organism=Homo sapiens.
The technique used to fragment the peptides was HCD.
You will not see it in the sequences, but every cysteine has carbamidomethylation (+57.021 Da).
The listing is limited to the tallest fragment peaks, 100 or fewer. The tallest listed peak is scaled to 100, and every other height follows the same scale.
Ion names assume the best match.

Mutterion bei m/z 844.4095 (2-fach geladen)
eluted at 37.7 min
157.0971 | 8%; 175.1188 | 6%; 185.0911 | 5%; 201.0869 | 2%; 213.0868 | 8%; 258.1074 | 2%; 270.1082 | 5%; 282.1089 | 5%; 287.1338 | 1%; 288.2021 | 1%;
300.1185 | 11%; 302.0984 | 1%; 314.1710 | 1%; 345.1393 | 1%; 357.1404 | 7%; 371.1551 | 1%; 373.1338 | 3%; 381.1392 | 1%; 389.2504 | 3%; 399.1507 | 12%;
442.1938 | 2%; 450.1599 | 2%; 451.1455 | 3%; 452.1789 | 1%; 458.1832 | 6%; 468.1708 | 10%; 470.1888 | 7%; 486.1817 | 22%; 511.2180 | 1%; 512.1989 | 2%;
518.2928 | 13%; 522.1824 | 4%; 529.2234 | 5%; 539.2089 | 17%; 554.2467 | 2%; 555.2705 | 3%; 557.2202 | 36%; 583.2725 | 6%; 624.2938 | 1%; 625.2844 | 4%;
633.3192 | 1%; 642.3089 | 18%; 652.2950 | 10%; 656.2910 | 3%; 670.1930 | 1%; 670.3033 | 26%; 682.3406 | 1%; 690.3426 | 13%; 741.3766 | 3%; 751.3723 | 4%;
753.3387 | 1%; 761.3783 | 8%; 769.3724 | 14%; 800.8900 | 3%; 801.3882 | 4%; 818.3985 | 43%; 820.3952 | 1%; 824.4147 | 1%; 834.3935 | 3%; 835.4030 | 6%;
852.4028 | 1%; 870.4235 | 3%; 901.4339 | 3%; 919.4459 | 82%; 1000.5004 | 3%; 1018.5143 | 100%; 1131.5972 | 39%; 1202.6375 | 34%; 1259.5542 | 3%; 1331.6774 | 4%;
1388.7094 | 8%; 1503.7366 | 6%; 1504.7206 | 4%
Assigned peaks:
175.1188  y1
288.2021  y2
389.2504  y3
518.2928  y4
633.3192  y5
690.3426  y6
761.3783  y7
818.3985  y8
919.4459  y9
1018.5143  y10
1131.5972  y11
1202.6375  y12
1331.6774  y13
1388.7094  y14
1503.7366  y15
800.8900  y16(2+)
185.0911  b2
300.1185  b3
357.1404  b4
486.1817  b5
557.2202  b6
670.3033  b7
769.3724  b8
870.4235  b9
901.4339  y9-H2O
1000.5004  y10-H2O
282.1089  b3-H2O
468.1708  b5-H2O
539.2089  b6-H2O
652.2950  b7-H2O
852.4028  b9-H2O
157.0971  a2
529.2234  a6
642.3089  a7
741.3766  a8
835.4030  p-H2O(2+)
201.0869  int(EA)
213.0868  int(PD)
258.1074  int(GEA)
270.1082  int(PDG)
287.1338  int(TGAG)
302.0984  int(DGE)
314.1710  int(EAI)
373.1338  int(DGEA)
399.1507  int(PDGE)
470.1888  int(PDGEA)
583.2725  int(PDGEAI)
801.3882  y16(2+)+i
Sequence: SPDGEAIVTGAGDETLR, 99%
Modifications: none
Molecular formula: C69H114N20O29
Monoisotopic mass: 1686.8061 Da
Mass error: -1.0 ppm
Share of listed intensity explained: 91%
Cleavages seen: 16 of 16
From protein: Fizzy-related protein homolog (FZR1, Q9UM11)
Position in protein: 452-468